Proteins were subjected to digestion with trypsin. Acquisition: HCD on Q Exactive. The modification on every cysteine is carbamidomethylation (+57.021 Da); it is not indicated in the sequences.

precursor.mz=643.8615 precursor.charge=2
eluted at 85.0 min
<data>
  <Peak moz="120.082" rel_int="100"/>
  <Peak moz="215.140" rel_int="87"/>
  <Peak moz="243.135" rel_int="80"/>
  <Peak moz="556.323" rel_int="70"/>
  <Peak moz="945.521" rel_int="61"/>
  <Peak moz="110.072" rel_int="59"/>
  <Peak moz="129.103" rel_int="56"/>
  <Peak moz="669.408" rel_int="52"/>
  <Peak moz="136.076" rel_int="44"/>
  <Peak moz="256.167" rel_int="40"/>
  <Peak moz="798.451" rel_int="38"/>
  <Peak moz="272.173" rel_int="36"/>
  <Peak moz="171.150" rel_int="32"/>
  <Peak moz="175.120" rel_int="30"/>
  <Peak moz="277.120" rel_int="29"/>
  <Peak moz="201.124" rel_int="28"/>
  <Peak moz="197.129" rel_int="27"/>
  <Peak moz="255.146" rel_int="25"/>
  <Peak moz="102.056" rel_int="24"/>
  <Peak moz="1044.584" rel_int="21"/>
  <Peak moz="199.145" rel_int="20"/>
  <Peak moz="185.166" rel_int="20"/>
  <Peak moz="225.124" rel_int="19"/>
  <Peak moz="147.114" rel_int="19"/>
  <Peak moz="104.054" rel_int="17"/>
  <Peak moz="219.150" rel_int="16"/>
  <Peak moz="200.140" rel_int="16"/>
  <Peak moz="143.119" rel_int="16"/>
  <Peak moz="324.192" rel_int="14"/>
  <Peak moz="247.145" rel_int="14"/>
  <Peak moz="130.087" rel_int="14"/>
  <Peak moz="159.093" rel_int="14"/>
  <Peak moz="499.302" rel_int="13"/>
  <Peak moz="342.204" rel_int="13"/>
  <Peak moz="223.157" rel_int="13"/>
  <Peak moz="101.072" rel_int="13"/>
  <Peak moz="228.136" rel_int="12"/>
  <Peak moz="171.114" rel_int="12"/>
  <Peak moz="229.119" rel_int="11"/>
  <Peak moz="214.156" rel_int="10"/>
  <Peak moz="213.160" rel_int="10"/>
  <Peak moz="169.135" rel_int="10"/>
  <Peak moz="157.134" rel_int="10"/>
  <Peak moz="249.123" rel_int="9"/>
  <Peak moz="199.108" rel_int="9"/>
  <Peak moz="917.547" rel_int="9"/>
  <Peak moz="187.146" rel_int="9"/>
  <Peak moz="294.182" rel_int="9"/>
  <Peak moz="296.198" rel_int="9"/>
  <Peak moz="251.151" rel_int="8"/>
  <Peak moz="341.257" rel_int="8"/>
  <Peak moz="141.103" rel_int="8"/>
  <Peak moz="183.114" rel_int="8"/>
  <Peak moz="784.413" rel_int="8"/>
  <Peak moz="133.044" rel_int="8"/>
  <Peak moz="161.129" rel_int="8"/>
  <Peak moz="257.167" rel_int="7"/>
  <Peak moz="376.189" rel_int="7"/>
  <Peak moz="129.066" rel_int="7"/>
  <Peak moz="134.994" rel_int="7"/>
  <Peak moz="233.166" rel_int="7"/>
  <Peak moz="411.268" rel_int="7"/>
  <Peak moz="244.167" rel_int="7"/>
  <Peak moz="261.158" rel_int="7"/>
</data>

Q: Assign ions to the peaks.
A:
175.120  y1
272.173  y2
499.302  y5
556.323  y6
669.408  y7
798.451  y8
945.521  y9
1044.584  y10
243.135  b2
342.204  b3
255.146  y2-NH3
225.124  b2-H2O
324.192  b3-H2O
102.056  a1
215.140  a2
143.119  int. IG-CO
171.114  int. IG
185.166  int. LV-CO
213.160  int. LV
219.150  int. VF-CO
228.136  int. IGG
247.145  int. VF
249.123  int. FE-CO
277.120  int. FE
376.189  int. VFE
120.082  imm(F)

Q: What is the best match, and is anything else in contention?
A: ELVFEIGGGIPR - confident

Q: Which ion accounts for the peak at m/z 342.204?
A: m/z 342.204 is labelled b3, which refers to the first 3 residues (ELV), charge 1+.

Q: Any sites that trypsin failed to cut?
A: The peptide contains none.

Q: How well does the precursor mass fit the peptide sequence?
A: The error is +4.2 ppm, given a calculated m/z of 643.8588.